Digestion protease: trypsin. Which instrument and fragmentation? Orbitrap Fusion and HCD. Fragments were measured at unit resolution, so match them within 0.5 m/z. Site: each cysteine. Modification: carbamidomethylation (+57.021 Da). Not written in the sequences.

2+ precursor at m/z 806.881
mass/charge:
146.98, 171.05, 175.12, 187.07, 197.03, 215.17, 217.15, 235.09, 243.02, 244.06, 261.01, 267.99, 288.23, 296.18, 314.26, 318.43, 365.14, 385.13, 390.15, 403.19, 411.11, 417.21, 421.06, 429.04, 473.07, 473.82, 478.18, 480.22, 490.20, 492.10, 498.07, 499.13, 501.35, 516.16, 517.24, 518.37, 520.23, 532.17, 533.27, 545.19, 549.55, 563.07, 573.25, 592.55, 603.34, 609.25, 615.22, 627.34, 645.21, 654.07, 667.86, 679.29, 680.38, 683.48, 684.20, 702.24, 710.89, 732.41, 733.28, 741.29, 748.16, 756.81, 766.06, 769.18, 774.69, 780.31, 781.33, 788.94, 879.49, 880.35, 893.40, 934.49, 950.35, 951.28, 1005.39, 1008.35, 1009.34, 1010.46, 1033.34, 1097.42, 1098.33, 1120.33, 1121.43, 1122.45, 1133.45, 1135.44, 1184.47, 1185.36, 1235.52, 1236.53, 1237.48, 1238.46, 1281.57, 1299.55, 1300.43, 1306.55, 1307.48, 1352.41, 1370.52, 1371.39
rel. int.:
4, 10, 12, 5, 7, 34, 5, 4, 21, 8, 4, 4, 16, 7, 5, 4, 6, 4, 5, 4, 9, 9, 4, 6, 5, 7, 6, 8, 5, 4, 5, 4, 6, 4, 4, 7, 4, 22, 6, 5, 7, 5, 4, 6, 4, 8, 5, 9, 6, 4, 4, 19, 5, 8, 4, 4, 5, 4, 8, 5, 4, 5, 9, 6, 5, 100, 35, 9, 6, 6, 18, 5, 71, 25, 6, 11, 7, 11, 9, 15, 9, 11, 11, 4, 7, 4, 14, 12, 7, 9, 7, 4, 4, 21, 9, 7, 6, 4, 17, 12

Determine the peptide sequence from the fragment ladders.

For the precursor at m/z 806.881 in charge state 2+, the neutral mass is 1611.747 Da.

y ladder, starting at 19.018 for water plus a proton, read from the C-terminus:
y1 175.12: +156.10 = R
y2 288.23: +113.11 = L/I
y3 417.21: +128.98 = E
y4 532.17: +114.96 = D
y5 679.29: +147.12 = F
y6 780.31: +101.02 = T
y7 893.40: +113.09 = L/I
y8 950.35: +56.95 = G
y9 1097.42: +147.07 = a gap consistent with F, or M(+15.99)
y10 1184.47: +87.05 = S
y11 1299.55: +115.08 = D
y12 1370.52: +70.97 = A
Interval from the last y ion to the full peptide (MH+): 242.23 = a gap (could be E + L/I, or K/Q + N, in either order)

b ions, from the N-terminus, starting at a proton (1.007):
b2 243.02: +242.01 = a gap (could be E + L/I, or K/Q + N, in either order)
b ion 429.04: +186.02 = a gap (could be W, or A + D, or E + G, or S + V, in either order)
b ion 516.16: +87.12 = S
b ion 934.49: +418.33 = a stretch that the mass alone does not identify

Partial sequence: <242.01>ADS<147.07>GLTFDELR. Mass does not tell L from I, so L stands for either.

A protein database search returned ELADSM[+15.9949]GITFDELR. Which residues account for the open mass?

242.01 Da is EL, whose residues add up to 242.127.
147.07 Da is M[+15.9949], whose residues add up to 147.035.
Peptide mass: 1611.745 Da (calculated).

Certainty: very high
Labelled peaks: y_6 at 780.31, y_8 at 950.35, y_6 isotope at 781.33, a_2 at 215.17, y_8 isotope at 951.28, y_4 at 532.17, y_11 at 1299.55, b_2 at 243.02, y_5 at 679.29, y_7 at 893.40, y_12 at 1370.52, y_2 at 288.23, y_9 at 1097.42, y_10 at 1184.47, y_10 isotope at 1185.36, y_12 isotope at 1371.39, y_1 at 175.12, y_11 isotope at 1300.43, y_9 isotope at 1098.33, b_4-H2O at 411.11, y_3 at 417.21, b_3-H2O at 296.18, b_4 at 429.04, y_4 isotope at 533.27, b_6-H2O at 645.21, y_5 isotope at 680.38, b_9 at 934.49, b_5-H2O at 498.07, b_7-H2O at 702.24, b_5 at 516.16, y_11-H2O at 1281.57